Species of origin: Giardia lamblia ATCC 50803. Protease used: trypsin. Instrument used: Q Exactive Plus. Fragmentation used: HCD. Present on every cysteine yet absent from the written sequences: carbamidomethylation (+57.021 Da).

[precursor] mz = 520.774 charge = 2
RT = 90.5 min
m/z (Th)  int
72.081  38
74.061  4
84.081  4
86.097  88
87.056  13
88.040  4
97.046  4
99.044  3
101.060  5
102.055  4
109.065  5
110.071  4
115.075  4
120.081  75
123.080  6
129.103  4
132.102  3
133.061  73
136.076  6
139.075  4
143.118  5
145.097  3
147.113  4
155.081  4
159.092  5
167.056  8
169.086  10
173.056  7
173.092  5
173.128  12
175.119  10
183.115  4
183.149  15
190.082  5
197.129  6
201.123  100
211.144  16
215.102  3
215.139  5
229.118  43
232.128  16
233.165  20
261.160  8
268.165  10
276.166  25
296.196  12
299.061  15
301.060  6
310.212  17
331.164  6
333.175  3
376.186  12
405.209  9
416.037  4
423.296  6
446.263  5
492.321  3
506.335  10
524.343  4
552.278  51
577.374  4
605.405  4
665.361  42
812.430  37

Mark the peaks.
175.119 y1 +R, 276.166 y2 +T, 405.209 y3 +E, 552.278 y4 +F, 665.361 y5 +L, 812.430 y6 +F, 229.118 b2 +DL, 376.186 b3 +F, 88.040 a1, 201.123 a2, 233.165 int. LF-CO, 261.160 int. LF, 74.061 Imm-T, 86.097 Imm-L/I, 102.055 Imm-E, 120.081 Imm-F

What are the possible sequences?
DLFLFETR (firm)

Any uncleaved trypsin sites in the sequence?
Zero.

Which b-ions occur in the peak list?
b2 and b3.

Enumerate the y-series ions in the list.
y1, y2, y3, y4, y5 and y6.

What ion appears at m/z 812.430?
The ion y6 gives the peak at m/z 812.430; it corresponds to the last 6 residues (FLFETR), charge 1+.